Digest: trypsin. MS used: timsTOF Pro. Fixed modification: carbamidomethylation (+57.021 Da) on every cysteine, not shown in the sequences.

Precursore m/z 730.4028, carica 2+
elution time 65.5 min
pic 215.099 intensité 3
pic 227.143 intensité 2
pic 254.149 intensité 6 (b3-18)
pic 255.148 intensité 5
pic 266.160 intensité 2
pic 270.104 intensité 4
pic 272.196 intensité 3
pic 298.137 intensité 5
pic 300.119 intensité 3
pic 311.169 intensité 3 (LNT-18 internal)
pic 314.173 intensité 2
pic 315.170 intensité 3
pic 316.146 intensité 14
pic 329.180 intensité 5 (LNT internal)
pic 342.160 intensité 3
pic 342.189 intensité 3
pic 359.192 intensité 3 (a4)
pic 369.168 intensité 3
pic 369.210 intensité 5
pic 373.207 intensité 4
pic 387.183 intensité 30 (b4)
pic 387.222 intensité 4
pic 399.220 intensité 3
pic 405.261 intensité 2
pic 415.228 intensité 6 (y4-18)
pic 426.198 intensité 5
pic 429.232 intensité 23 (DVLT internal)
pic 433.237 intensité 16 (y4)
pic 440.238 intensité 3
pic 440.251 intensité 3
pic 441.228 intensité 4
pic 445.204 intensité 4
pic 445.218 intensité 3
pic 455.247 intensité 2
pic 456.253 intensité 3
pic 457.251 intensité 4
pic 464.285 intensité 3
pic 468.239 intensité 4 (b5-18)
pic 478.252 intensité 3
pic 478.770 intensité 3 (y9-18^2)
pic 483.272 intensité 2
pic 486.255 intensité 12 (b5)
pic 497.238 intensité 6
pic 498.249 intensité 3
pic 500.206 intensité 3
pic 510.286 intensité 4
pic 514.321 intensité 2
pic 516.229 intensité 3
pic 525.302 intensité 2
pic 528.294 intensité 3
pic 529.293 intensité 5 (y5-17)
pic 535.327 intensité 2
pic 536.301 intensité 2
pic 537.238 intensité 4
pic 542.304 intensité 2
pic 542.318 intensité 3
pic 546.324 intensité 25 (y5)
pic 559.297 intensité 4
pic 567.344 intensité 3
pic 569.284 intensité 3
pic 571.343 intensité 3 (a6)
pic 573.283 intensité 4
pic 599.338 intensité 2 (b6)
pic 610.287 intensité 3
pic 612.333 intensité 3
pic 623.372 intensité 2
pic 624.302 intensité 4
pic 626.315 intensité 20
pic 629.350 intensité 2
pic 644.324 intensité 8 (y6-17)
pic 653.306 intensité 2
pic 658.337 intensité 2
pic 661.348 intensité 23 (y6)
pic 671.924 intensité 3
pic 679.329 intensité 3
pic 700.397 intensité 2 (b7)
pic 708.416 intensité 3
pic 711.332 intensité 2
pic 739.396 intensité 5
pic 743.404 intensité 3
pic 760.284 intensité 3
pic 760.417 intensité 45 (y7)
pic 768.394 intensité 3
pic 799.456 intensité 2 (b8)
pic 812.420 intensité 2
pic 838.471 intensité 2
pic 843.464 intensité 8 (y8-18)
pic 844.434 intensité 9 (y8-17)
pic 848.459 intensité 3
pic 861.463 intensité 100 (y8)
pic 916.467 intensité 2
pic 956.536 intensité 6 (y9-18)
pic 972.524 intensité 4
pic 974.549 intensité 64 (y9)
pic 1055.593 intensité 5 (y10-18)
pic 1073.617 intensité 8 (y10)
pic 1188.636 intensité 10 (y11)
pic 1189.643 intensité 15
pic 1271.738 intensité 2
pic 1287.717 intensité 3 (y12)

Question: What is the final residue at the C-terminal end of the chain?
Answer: Lysine, i.e. K.

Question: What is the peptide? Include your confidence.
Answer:
- ATVDVLTVDLNTAK - secure, 99%

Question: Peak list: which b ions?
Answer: b4, b5, b6, b7 and b8.